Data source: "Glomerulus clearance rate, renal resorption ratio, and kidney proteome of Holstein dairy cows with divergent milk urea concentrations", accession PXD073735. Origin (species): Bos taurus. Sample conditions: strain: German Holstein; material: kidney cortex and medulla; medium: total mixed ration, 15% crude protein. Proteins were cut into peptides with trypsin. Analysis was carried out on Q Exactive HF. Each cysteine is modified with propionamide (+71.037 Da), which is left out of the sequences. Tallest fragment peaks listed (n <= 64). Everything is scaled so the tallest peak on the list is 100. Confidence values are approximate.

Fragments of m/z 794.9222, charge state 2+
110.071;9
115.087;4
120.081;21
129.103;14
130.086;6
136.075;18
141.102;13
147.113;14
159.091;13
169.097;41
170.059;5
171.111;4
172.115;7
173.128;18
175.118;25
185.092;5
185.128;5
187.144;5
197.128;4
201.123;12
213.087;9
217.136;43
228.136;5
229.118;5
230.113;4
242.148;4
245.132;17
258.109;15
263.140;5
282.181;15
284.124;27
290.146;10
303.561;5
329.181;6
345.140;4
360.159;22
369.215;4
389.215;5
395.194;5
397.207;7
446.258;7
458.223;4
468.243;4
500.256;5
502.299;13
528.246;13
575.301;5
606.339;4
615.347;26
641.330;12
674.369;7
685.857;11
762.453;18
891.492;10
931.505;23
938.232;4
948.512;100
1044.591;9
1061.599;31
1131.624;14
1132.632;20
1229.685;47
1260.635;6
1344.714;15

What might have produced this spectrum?
SIQESIGSIVEALN(deam)K 98%

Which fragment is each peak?
ion	m/z
y1-H2O	129.103
y1-NH3	130.086
y1	147.113
a2	173.128
b2	201.123
b3	329.181
y4	446.258
b4	458.223
y5	575.301
y6	674.369
y13-H2O++	685.857
y9	931.505
y10	1044.591
y11	1131.624

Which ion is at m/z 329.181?
The peak at m/z 329.181 comes from b3, that is, the first 3 residues (SIQ), charge 1+.

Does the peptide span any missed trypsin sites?
Missed sites: 0.